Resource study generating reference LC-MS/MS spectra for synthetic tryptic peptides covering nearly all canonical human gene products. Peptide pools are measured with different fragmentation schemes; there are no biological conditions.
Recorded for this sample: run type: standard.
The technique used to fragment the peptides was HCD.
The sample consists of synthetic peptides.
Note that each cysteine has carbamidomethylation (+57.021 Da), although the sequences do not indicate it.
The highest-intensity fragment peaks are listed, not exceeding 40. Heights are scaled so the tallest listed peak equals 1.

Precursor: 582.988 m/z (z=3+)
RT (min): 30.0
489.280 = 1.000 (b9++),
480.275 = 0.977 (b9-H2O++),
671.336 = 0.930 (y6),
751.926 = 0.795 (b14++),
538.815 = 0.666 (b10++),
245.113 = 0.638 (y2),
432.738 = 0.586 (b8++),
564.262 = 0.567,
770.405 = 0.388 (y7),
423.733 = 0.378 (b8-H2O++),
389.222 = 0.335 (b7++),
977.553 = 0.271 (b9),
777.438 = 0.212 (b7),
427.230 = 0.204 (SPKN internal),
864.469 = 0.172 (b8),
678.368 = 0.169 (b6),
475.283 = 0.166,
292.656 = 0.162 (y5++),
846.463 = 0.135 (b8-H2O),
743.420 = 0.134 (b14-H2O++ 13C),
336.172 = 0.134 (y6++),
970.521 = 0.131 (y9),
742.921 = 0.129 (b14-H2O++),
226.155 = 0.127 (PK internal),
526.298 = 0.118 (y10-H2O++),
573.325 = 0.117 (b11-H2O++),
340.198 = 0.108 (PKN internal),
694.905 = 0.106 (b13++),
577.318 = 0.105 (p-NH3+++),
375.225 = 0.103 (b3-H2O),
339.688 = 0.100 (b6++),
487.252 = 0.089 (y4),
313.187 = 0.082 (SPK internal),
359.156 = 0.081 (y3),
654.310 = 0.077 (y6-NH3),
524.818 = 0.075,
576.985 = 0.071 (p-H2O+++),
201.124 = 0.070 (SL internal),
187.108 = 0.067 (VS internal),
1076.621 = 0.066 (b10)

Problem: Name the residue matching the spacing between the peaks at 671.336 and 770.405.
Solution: Difference 99.069, in line with valine (V) (residue mass 99.068).

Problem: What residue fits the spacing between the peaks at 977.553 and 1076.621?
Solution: The gap is 99.068, which matches valine (V), residue mass 99.068.

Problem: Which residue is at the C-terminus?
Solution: Glutamate, written E.

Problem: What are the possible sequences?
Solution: VHRGDIVSLVSPKNPE (prob. 0.99)

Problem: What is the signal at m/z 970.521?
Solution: Ion: y9. m/z: 970.521. Corresponds to the last 9 residues (SLVSPKNPE), charge 1+.

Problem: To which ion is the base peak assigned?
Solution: You are looking at b9++ at m/z 489.280, which corresponds to the first 9 residues (VHRGDIVSL), charge 2+.

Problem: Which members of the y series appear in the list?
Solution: y2, y3, y4, y5, y6, y7 and y9.